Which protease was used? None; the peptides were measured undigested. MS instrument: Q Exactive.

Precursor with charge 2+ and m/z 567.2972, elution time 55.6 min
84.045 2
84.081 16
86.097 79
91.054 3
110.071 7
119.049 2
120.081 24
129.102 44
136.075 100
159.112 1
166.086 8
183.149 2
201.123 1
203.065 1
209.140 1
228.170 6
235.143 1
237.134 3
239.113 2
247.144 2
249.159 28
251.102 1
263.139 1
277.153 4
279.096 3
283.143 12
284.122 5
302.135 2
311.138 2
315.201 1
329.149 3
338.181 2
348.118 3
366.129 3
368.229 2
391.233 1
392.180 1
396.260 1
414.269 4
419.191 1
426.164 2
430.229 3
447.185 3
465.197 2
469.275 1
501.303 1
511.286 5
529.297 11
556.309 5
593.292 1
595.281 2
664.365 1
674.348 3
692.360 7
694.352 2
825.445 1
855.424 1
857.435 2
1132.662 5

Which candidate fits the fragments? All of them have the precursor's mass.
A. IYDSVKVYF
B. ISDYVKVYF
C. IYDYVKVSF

Answer: A, IYDSVKVYF.

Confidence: probable, 95%
Assigned peaks: imm(K-NH3) (84.08), imm(L/I) (86.10), imm(F) (120.08), imm(Y) (136.08), y1 (166.09), internal-DS (203.07), internal-VK (228.17), internal-VY-CO (235.14), a2 (249.16), internal-YD-CO (251.10), internal-VY (263.14), b2 (277.15), internal-YD (279.10), internal-DSV-H2O (284.12), internal-DSV (302.14), y2-H2O (311.14), internal-SVK (315.20), y2 (329.15), internal-YDS-H2O (348.12), internal-YDS (366.13), internal-KVY (391.23), b3 (392.18), internal-SVKV (414.27), internal-DSVK (430.23), internal-YDSV (465.20), y4 (556.31), y7 (857.44)